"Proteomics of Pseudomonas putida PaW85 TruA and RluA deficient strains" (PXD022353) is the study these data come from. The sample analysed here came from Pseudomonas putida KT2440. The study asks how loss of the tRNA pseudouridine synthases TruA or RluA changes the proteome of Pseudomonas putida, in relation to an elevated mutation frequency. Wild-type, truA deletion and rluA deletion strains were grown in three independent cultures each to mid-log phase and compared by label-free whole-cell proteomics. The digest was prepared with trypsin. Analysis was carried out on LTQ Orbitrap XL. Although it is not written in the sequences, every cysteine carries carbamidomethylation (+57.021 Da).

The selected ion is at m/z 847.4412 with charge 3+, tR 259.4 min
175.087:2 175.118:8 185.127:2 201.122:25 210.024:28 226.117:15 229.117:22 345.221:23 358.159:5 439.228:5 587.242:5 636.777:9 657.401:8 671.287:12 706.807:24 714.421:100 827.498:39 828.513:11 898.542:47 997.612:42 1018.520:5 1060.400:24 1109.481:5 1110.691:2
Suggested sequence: DLEQDSDDAAIVSAIVALGQALGLR, good, 90%
Formula: C108H182N30O40; Error: -4.4 ppm; Intensity explained: 74%; Bond coverage: 11 of 24; From protein: cyclic-guanylate-specific phosphodiesterase (PP_3581, Q88GY4); Location: 619-643; Organism: Pseudomonas putida; Neutral mass: 2539.302 Da
Interpreted peaks:
- y1, 175.118
- internal-AI, 185.127
- a2, 201.122
- b2, 229.117
- y3, 345.221
- b3, 358.159
- y6, 657.401
- y7, 714.421
- y8, 827.498
- y9, 898.542
- y10, 997.612
- b10, 1060.400
- y11, 1110.691